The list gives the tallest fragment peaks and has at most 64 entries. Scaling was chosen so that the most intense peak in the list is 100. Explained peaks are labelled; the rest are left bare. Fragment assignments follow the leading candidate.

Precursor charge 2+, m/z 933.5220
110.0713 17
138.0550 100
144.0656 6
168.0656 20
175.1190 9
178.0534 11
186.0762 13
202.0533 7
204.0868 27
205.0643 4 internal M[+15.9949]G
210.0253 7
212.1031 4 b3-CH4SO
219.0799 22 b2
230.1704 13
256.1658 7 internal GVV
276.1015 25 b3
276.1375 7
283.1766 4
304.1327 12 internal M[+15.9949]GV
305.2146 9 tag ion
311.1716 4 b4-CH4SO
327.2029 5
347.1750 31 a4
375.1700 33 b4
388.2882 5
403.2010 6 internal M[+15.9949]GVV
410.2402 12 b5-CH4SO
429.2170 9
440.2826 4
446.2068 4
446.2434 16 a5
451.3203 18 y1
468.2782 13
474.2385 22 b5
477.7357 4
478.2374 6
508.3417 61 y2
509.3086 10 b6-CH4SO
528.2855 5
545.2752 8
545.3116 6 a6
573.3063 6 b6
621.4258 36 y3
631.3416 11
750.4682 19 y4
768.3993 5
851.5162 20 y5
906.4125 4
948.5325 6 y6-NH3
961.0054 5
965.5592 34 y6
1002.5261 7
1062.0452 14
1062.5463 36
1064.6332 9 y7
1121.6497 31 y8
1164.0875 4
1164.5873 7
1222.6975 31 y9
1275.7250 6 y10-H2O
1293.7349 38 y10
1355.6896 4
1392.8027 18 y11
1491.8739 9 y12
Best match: AM[+15.9949]GVVVATGVNTEIGK[+304.2071], probability 99%
Mods: oxidation on M2 and a TMTpro tag on K16; Calculated mass: 1865.0253 Da; Error: +2.2 ppm; Matched intensity: 59%; Backbone bonds with an ion: 14 of 15; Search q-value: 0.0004; From protein: Sarcoplasmic/endoplasmic reticulum calcium ATPase 2 (Atp2a2, O55143); Protein's organism: Mus musculus; Precursor neutral mass: 1865.029 Da; Residues the ladder does not order: A1-M2

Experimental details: The study covers Acyrthosiphon pisum and Mus musculus. The sample: material: tissue membrane protein fraction (pooled TMT mix of six tissues); tmt channels: kidney, heart, brain, liver, brown adipose tissue, white adipose tissue (2 replicates each), tissue mixture; extract: SDC-ACE enriched de-palmitoylated peptides; method: TMTpro labelling, high pH RP fractionation, Orbitrap Exploris 480, HCD; fraction: high pH fraction 05. For digestion, trypsin was used. MS/MS fragmentation: HCD.